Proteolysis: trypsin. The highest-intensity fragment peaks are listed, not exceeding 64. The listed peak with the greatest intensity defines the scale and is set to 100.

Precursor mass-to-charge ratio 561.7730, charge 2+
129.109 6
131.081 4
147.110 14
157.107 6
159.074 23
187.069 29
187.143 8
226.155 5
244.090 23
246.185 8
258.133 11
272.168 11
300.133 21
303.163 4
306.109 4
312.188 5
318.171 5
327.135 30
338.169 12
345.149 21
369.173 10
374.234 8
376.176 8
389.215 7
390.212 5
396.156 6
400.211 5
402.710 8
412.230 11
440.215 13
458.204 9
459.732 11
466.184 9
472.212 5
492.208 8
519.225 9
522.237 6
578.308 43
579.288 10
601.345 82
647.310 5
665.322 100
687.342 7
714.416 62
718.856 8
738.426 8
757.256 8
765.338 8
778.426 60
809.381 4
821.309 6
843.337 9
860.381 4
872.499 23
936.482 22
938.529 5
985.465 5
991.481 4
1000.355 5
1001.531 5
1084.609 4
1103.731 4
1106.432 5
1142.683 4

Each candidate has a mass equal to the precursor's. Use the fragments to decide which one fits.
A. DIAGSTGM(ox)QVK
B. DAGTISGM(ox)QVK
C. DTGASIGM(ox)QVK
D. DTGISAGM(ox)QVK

Answer: B

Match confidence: high
Fragment matches: 147.110 y1 +K, 246.185 y2 +V, 374.234 y3 +Q, 578.308 y5 +GM(ox), 665.322 y6 +S, 778.426 y7 +I, 936.482 y9 +GT, 187.069 b2 +DA, 244.090 b3 +G, 345.149 b4 +T, 647.310 y6-H2O, 714.416 y7-CH4SO, 459.732 y9-H2O(2+), 327.135 b4-H2O, 440.215 b5-H2O, 159.074 a2